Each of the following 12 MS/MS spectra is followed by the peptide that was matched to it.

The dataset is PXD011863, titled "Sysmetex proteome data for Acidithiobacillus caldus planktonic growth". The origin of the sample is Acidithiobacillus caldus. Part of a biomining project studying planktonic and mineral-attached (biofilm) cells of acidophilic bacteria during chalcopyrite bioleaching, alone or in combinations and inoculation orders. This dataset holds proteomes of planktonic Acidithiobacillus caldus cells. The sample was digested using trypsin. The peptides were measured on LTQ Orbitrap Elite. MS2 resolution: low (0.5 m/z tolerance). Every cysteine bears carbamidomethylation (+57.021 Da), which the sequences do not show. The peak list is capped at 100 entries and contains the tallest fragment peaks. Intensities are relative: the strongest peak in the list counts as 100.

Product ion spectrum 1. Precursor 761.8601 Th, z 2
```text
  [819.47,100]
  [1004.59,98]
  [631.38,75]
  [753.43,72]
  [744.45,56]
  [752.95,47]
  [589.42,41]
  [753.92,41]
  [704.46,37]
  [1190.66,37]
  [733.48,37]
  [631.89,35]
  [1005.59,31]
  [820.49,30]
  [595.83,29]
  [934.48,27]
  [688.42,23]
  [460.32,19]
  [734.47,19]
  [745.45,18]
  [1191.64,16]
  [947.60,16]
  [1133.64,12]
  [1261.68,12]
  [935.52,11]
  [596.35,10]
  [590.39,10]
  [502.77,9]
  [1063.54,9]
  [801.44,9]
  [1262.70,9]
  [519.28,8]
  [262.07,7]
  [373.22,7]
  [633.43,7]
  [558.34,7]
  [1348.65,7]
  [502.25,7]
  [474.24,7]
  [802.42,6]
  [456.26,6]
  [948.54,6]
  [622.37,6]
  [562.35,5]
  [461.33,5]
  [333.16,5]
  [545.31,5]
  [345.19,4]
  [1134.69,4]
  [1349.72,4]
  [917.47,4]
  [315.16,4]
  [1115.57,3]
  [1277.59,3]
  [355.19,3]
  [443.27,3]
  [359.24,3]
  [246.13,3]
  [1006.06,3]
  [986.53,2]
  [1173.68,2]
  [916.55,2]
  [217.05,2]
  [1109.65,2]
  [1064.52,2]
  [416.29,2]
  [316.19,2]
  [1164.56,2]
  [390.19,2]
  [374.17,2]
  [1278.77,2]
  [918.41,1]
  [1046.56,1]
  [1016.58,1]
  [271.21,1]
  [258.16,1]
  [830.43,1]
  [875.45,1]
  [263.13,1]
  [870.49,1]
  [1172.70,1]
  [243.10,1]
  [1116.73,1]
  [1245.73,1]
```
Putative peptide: FNAGEGKDDETLAR
Certainty: confident
Labelled peaks: 246.13 is y2, 359.24 is y3, 460.32 is y4, 589.42 is y5, 819.47 is y7, 947.60 is y8, 474.24 is y8(2+), 1004.59 is y9, 502.77 is y9(2+), 1133.64 is y10, 1190.66 is y11, 595.83 is y11(2+), 1261.68 is y12, 631.38 is y12(2+), 688.42 is y13(2+), 262.07 is b2, 333.16 is b3, 519.28 is b5, 934.48 is b9, 1063.54 is b10, 1164.56 is b11, 1277.59 is b12, 1348.65 is b13, 443.27 is y4-NH3, 986.53 is y9-H2O, 1115.57 is y10-H2O, 1173.68 is y11-NH3, 622.37 is y12-H2O(2+), 315.16 is b3-H2O, 373.22 is b4-NH3, 502.25 is b5-NH3, 558.34 is b6-H2O, 916.55 is b9-H2O, 917.47 is b9-NH3, 704.46 is y6 or b7, 801.44 is b8-H2O or y7-H2O, 752.95 is precursor-H2O(2+), 374.17 is b4-NH3 isotope, 461.33 is y4 isotope, 590.39 is y5 isotope, 820.49 is y7 isotope, 918.41 is b9-NH3 isotope, 935.52 is b9 isotope, 948.54 is y8 isotope, 1005.59 is y9 isotope, 1064.52 is b10 isotope, 1116.73 is y10-H2O isotope, 1134.69 is y10 isotope, 1191.64 is y11 isotope, 1262.70 is y12 isotope, 1278.77 is b12 isotope, 1349.72 is b13 isotope

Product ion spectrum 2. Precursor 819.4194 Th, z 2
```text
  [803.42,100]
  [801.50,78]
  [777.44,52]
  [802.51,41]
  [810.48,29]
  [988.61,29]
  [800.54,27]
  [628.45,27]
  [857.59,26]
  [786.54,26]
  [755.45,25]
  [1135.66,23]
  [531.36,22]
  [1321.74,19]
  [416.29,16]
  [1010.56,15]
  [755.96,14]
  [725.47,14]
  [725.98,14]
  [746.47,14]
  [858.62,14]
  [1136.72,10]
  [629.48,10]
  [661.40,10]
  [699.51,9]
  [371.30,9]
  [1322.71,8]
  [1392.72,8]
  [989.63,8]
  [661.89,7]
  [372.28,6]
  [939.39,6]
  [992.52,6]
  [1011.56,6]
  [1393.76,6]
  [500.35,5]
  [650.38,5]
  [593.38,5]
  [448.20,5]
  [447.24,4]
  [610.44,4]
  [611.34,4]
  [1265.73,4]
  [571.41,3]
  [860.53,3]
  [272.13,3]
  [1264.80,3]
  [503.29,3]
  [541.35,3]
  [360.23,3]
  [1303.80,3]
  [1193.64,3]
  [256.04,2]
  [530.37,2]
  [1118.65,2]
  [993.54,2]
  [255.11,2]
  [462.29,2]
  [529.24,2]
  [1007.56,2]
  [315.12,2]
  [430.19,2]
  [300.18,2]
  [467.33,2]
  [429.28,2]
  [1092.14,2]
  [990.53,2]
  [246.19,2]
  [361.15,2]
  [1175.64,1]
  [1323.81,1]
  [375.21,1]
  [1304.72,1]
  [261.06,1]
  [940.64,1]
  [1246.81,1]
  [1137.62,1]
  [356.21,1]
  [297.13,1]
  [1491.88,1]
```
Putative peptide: TSKGEFMASAPREVK
Certainty: confident
Labelled peaks: 531.36 is y4, 628.45 is y5, 699.51 is y6, 786.54 is y7, 857.59 is y8, 988.61 is y9, 1135.66 is y10, 1264.80 is y11, 1321.74 is y12, 661.40 is y12(2+), 725.47 is y13(2+), 503.29 is b5, 650.38 is b6, 939.39 is b9, 1010.56 is b10, 1392.72 is b13, 1491.88 is b14, 746.47 is b14(2+), 610.44 is y5-H2O, 1118.65 is y10-NH3, 1303.80 is y12-H2O, 992.52 is b10-H2O, 810.48 is precursor-H2O(2+), 629.48 is y5 isotope, 858.62 is y8 isotope, 989.63 is y9 isotope, 1011.56 is b10 isotope, 1136.72 is y10 isotope, 1322.71 is y12 isotope, 1393.76 is b13 isotope

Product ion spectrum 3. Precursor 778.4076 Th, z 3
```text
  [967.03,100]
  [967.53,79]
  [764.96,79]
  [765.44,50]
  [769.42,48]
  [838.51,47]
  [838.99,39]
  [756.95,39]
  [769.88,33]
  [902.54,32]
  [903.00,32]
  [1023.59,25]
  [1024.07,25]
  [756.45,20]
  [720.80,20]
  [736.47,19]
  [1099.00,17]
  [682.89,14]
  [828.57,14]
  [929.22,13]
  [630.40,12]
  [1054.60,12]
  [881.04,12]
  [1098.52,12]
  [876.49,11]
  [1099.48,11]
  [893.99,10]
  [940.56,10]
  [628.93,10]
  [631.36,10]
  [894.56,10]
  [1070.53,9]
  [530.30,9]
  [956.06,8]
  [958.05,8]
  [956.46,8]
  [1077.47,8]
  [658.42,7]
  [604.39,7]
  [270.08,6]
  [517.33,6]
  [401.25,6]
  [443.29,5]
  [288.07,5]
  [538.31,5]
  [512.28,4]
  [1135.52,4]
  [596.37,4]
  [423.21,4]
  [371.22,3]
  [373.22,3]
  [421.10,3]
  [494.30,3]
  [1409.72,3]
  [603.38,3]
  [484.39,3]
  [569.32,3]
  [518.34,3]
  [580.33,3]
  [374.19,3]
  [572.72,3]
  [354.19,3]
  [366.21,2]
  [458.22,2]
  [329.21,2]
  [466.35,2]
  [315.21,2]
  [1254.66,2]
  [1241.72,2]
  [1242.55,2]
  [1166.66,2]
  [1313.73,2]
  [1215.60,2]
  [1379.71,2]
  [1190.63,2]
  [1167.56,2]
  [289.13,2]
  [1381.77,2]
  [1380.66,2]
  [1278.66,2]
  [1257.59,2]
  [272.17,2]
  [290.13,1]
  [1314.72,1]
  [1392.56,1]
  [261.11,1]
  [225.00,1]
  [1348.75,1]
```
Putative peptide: SSLLEQFGGSAGEQADVVRGVVK
Certainty: fairly confident
Labelled peaks: 329.21 is y6(2+), 756.45 is y7, 1070.53 is y10, 628.93 is y12(2+), 736.47 is y15(2+), 764.96 is y16(2+), 838.51 is y17(2+), 902.54 is y18(2+), 967.03 is y19(2+), 1023.59 is y20(2+), 682.89 is y20(3+), 720.80 is y21(3+), 288.07 is b3, 401.25 is b4, 530.30 is b5, 658.42 is b6, 1077.47 is b11, 270.08 is b3-H2O, 512.28 is b5-H2O, 373.22 is a4, 630.40 is a6

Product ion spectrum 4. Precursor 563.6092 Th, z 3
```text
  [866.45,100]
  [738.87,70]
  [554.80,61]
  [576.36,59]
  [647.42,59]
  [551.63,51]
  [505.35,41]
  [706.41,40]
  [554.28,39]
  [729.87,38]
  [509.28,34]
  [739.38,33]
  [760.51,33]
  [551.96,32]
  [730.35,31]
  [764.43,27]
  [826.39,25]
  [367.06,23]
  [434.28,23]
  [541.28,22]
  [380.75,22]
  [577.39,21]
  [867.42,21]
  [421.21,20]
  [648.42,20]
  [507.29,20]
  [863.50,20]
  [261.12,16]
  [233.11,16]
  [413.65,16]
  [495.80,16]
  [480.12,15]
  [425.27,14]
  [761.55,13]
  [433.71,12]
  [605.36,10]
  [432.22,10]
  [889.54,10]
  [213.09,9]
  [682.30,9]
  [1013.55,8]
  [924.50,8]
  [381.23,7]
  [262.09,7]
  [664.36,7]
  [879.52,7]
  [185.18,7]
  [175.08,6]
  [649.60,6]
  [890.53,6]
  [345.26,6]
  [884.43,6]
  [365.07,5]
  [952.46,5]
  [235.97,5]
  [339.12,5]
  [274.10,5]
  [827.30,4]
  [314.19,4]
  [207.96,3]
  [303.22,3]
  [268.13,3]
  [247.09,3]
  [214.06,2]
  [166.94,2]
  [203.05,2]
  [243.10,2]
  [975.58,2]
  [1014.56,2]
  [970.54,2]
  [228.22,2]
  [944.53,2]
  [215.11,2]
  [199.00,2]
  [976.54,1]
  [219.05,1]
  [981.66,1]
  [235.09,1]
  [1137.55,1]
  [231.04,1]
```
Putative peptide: VITGTEYVGSEQYSR
Certainty: confident
Labelled peaks: 175.08 is y1, 425.27 is y3, 682.30 is y5, 826.39 is y7, 413.65 is y7(2+), 738.87 is y13(2+), 213.09 is b2, 314.19 is b3, 764.43 is b7, 863.50 is b8, 432.22 is b8(2+), 664.36 is y5-H2O, 185.18 is a2, 827.30 is y7 isotope

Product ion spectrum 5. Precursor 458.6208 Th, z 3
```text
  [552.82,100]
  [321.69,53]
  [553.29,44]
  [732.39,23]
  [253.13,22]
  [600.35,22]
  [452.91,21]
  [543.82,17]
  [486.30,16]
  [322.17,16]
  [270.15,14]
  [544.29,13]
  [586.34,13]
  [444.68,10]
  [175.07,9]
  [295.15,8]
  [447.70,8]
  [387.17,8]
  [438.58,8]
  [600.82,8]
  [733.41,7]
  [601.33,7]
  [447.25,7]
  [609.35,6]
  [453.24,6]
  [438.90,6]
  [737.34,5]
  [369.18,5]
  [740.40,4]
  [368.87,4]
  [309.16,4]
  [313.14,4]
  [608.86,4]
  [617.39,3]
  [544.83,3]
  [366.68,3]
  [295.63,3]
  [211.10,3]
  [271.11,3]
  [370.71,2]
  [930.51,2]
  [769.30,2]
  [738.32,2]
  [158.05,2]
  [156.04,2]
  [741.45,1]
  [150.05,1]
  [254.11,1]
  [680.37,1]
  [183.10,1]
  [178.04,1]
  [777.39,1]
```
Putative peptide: LRPLHDRVVIR
Certainty: confident
Labelled peaks: 175.07 is y1, 387.17 is y3, 486.30 is y4, 321.69 is y5(2+), 447.70 is y7(2+), 552.82 is y9(2+), 270.15 is b2, 617.39 is b5, 309.16 is b5(2+), 732.39 is b6, 366.68 is b6(2+), 444.68 is b7(2+), 600.82 is b10(2+), 740.40 is y6-NH3, 438.90 is y7-H2O(2+), 253.13 is b2-NH3 or y6(3+), 543.82 is b9(2+) or y9-H2O(2+), 452.91 is precursor-H2O(3+), 733.41 is b6 isotope, 741.45 is y6-NH3 isotope

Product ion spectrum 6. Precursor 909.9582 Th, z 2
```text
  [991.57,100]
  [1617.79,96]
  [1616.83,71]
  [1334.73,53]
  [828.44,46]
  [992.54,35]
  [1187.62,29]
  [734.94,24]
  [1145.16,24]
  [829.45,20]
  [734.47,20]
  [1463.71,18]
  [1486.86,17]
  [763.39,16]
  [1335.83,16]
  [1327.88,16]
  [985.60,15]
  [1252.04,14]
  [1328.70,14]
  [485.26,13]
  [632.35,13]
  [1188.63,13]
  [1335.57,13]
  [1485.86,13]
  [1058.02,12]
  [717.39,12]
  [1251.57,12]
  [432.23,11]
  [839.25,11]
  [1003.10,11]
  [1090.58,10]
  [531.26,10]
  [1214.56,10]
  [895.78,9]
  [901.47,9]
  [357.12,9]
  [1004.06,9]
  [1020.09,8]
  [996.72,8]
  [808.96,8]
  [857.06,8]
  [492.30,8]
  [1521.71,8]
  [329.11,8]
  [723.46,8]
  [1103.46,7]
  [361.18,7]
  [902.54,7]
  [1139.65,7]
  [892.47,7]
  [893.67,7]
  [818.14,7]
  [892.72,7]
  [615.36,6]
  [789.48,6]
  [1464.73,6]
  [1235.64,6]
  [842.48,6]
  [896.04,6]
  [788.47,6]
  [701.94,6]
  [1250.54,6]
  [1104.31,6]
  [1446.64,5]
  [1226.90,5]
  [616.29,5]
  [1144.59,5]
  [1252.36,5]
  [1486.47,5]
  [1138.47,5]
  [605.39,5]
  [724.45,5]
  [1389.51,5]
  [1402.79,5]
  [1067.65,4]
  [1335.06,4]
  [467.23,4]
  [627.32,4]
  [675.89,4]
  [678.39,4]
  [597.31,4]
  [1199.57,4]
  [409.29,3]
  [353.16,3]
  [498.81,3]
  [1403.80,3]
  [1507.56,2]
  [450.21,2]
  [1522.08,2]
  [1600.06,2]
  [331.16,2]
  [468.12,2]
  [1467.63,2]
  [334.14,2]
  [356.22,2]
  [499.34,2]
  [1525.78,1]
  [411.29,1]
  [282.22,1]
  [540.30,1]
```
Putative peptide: NALGEFPVPAAFISAMPS
Certainty: confident
Labelled peaks: 334.14 is y3, 492.30 is y5, 605.39 is y6, 991.57 is y10, 1090.58 is y11, 1187.62 is y12, 1334.73 is y13, 1463.71 is y14, 356.22 is b4, 485.26 is b5, 632.35 is b6, 828.44 is b8, 1067.65 is b11, 1214.56 is b12, 1327.88 is b13, 1485.86 is b15, 1616.83 is b16, 734.47 is y7-H2O, 282.22 is b3-NH3, 467.23 is b5-H2O, 615.36 is b6-NH3, 829.45 is b8 isotope, 992.54 is y10 isotope, 1188.63 is y12 isotope, 1328.70 is b13 isotope, 1464.73 is y14 isotope

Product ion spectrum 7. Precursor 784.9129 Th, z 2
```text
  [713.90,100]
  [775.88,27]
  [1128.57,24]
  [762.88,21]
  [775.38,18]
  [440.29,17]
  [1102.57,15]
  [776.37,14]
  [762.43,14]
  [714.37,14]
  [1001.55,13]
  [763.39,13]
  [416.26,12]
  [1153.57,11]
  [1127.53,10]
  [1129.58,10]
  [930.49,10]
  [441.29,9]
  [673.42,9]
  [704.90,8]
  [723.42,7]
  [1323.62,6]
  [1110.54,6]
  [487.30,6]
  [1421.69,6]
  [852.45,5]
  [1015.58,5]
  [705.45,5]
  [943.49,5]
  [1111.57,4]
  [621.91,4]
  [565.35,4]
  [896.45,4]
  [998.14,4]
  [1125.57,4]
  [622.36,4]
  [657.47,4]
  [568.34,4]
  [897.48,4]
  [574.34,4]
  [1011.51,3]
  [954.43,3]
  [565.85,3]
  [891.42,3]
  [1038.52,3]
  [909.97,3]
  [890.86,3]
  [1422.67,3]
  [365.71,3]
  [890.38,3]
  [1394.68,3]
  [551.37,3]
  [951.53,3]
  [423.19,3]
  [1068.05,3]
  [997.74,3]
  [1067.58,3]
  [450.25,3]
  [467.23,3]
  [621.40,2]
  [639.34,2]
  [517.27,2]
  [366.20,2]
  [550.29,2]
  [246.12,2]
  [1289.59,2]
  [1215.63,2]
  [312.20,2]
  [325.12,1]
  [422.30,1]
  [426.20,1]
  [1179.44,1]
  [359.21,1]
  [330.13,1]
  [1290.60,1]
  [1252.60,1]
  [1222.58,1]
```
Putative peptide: AAPNLTAEQWAGLAR
Certainty: confident
Labelled peaks: 246.12 is y2, 359.21 is y3, 416.26 is y4, 487.30 is y5, 673.42 is y6, 930.49 is y8, 1001.55 is y9, 1102.57 is y10, 713.90 is y13(2+), 467.23 is b5, 568.34 is b6, 639.34 is b7, 896.45 is b9, 1153.57 is b11, 1323.62 is b13, 1394.68 is b14, 450.25 is b5-NH3, 550.29 is b6-H2O, 551.37 is b6-NH3, 621.40 is b7-H2O, 622.36 is b7-NH3, 1125.57 is a11, 775.88 is precursor-H2O(2+)

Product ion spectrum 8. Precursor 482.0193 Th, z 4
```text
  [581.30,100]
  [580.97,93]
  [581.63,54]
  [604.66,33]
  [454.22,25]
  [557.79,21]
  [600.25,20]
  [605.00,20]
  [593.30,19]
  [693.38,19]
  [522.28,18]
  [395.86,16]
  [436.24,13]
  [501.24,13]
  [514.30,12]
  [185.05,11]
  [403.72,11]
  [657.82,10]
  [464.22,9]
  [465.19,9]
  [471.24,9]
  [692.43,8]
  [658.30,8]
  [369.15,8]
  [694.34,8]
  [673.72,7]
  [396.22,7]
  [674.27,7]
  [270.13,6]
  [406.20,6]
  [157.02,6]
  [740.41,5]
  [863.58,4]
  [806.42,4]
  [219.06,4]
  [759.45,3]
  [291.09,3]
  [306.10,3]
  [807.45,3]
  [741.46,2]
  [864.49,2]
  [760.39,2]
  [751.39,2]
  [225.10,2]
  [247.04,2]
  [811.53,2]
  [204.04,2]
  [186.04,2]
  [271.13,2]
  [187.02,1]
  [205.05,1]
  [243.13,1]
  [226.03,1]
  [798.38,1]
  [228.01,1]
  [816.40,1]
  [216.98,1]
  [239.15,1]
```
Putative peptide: LAAEILEAAENRGNAVRK
Certainty: fairly confident
Labelled peaks: 522.28 is y9(2+), 557.79 is y10(2+), 657.82 is y12(2+), 581.30 is y16(3+), 604.66 is y17(3+), 185.05 is b2, 740.41 is b7, 157.02 is a2, 593.30 is y11(2+) or b6-H2O, 741.46 is b7 isotope

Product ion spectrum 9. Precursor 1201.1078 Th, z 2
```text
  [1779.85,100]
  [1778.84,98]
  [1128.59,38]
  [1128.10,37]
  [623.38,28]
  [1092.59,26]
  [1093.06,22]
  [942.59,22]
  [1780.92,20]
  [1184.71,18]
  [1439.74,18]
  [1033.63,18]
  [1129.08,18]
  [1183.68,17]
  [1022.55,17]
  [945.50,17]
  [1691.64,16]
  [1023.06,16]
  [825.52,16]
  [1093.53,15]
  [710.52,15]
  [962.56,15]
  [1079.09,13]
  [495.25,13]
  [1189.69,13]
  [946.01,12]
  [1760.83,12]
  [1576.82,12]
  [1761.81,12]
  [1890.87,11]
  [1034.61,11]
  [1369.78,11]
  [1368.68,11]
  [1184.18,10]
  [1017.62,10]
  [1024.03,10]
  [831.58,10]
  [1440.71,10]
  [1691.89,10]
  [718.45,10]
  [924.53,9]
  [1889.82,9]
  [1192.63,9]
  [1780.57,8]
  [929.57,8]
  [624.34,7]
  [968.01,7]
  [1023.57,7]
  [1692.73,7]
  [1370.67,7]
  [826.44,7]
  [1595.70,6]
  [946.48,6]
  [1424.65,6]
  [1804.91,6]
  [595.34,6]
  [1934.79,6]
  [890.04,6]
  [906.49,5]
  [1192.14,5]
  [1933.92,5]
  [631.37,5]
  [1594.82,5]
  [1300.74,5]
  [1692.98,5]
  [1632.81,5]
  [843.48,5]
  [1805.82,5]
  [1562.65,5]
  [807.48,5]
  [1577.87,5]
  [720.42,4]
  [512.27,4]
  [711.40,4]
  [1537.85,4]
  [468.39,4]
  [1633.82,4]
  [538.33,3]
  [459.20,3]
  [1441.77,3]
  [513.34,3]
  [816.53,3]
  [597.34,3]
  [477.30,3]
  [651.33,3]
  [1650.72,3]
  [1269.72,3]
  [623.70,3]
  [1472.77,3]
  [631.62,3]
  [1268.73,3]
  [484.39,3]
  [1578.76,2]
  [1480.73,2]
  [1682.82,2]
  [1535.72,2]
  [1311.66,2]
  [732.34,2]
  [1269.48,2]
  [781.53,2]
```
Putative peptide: IMLHQPSGGYQGVAHDIEIHAK
Certainty: confident
Labelled peaks: 468.39 is y4, 597.34 is y5, 710.52 is y6, 825.52 is y7, 962.56 is y8, 1033.63 is y9, 1189.69 is y11, 1480.73 is y13, 1537.85 is y14, 1594.82 is y15, 1778.84 is y17, 890.04 is y17(2+), 1022.55 is y19(2+), 1079.09 is y20(2+), 495.25 is b4, 623.38 is b5, 720.42 is b6, 1269.72 is b12, 1368.68 is b13, 1439.74 is b14, 1576.82 is b15, 1691.89 is b16, 1804.91 is b17, 1933.92 is b18, 1092.59 is b20(2+), 1128.10 is b21(2+), 945.50 is y8-NH3, 1300.74 is y12-NH3, 1760.83 is y17-H2O, 477.30 is b4-H2O, 1192.14 is precursor-H2O(2+), 711.40 is y6 isotope, 826.44 is y7 isotope, 1034.61 is y9 isotope, 1369.78 is b13 isotope, 1440.71 is b14 isotope, 1595.70 is y15 isotope, 1692.73 is b16 isotope, 1761.81 is y17-H2O isotope, 1779.85 is y17 isotope, 1805.82 is b17 isotope, 1934.79 is b18 isotope

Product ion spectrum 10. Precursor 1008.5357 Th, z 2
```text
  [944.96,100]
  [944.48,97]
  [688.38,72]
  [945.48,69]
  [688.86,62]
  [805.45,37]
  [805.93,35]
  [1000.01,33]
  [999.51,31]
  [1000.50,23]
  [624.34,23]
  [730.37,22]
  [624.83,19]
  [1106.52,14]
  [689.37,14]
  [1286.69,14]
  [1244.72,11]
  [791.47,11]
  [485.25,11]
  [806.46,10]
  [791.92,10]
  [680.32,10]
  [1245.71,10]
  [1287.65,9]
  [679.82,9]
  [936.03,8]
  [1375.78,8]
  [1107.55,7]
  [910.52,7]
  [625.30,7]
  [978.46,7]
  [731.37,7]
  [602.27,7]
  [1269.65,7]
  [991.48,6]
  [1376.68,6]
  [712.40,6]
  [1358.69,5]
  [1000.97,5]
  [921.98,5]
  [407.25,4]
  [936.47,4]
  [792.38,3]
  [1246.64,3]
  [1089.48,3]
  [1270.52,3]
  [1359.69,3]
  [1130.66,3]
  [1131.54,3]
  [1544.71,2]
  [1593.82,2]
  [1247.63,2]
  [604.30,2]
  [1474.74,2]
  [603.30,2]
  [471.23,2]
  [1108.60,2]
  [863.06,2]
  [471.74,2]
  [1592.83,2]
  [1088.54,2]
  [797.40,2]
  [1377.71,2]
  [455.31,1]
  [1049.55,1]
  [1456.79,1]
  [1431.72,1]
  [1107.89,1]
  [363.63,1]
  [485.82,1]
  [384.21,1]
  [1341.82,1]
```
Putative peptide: VGQVAADIRGYRPPEPYK
Certainty: fairly confident
Labelled peaks: 407.25 is y3, 730.37 is y6, 1049.55 is y8, 1106.52 is y9, 1375.78 is y11, 688.38 is y11(2+), 384.21 is b4, 910.52 is b9, 1130.66 is b11, 1286.69 is b12, 805.45 is b15(2+), 712.40 is y6-H2O, 1089.48 is y9-NH3, 1244.72 is y10-H2O, 1358.69 is y11-NH3, 1544.71 is y13-NH3, 624.34 is b7-NH3, 1269.65 is b12-NH3, 1000.01 is precursor-H2O(2+), 731.37 is y6 isotope, 1107.55 is y9 isotope, 1245.71 is y10-H2O isotope, 1270.52 is b12-NH3 isotope, 1287.65 is b12 isotope, 1359.69 is y11-NH3 isotope, 1376.68 is y11 isotope

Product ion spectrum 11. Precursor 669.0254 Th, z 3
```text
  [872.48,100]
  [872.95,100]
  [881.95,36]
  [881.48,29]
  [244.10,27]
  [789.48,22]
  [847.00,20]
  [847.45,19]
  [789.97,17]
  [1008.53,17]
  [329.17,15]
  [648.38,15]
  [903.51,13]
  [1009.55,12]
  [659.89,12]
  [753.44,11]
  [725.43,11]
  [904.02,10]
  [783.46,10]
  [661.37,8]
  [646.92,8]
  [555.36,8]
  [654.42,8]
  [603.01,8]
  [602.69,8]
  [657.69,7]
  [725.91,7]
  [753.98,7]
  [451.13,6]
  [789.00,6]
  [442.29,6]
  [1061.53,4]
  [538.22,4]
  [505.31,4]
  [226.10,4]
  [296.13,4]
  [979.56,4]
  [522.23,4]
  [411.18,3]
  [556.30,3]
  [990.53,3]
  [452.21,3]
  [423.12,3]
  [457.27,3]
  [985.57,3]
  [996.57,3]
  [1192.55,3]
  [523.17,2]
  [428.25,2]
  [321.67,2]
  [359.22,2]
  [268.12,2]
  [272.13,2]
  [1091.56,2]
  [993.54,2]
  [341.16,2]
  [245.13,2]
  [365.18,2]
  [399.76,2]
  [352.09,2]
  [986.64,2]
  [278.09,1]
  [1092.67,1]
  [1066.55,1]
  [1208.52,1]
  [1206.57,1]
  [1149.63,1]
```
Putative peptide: QALDQDVLILADTHLDPK
Certainty: fairly confident
Labelled peaks: 244.10 is y2, 359.22 is y3, 505.31 is y9(2+), 725.43 is y13(2+), 789.48 is y14(2+), 847.00 is y15(2+), 903.51 is y16(2+), 428.25 is b4, 996.57 is b9, 555.36 is b10(2+), 648.38 is b12(2+), 881.95 is b16(2+), 226.10 is y2-H2O, 411.18 is b4-NH3, 538.22 is b5-H2O, 753.44 is b7-NH3, 979.56 is b9-NH3, 1091.56 is b10-H2O, 872.48 is b16-H2O(2+)

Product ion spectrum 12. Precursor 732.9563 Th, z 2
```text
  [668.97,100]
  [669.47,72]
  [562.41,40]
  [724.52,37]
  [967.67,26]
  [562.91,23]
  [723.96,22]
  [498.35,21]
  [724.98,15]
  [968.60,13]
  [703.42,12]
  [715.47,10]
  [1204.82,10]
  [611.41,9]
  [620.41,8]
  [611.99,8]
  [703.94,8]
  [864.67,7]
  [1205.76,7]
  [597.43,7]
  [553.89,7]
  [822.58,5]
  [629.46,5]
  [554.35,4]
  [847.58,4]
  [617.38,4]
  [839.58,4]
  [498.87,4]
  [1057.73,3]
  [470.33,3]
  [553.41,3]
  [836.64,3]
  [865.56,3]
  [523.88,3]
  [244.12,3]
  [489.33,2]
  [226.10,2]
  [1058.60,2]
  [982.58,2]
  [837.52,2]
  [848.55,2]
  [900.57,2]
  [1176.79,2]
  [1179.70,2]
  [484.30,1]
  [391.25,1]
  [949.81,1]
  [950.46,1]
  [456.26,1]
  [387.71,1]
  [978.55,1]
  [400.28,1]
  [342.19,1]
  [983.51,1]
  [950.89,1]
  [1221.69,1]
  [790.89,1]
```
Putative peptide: LIDRPLRPLFPK
Certainty: fairly confident
Labelled peaks: 244.12 is y2, 967.67 is y8, 562.41 is y9(2+), 498.35 is b4, 864.67 is b7, 226.10 is y2-H2O, 847.58 is b7-NH3, 1057.73 is b9-NH3, 1204.82 is b10-NH3, 470.33 is a4, 836.64 is a7, 723.96 is precursor-H2O(2+), 848.55 is b7-NH3 isotope, 865.56 is b7 isotope, 968.60 is y8 isotope, 1058.60 is b9-NH3 isotope, 1205.76 is b10-NH3 isotope